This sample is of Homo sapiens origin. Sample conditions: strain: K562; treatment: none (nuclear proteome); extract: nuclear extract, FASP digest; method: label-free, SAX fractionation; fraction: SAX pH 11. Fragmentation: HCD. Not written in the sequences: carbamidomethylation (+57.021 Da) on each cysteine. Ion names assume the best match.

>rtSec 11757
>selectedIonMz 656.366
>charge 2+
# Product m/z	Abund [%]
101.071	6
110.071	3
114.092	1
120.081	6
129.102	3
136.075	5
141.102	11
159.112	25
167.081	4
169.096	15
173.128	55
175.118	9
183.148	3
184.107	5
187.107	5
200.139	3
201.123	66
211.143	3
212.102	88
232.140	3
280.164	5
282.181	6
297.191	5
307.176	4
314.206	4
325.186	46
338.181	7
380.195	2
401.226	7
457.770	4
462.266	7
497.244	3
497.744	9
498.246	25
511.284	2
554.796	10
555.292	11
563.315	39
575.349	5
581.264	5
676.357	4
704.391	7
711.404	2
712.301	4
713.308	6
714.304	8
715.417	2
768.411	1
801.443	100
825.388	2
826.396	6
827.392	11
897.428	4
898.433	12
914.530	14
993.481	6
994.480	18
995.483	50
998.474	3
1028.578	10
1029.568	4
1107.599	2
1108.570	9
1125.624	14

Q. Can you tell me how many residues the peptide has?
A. A total of 12 residues.

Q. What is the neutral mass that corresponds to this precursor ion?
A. Result 1310.717 Da; calc: (m/z − 1.00728) × 2.

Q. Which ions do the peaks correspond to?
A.
m/z 175.118: y1 +R
m/z 462.266: y4 +SSI
m/z 575.349: y5 +I
m/z 704.391: y6 +E
m/z 801.443: y7 +P
m/z 401.226: y7^2
m/z 914.530: y8 +L
m/z 457.770: y8^2
m/z 1028.578: y9 +N
m/z 1125.624: y10 +P
m/z 563.315: y10^2
m/z 187.107: b2 +SV
m/z 511.284: b5 +PNL
m/z 554.796: y10-17^2
m/z 169.096: b2-18
m/z 380.195: b4-18
m/z 159.112: a2
m/z 325.186: int(PNL)

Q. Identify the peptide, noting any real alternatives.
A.
1. SVPNLPEISSIR: 99%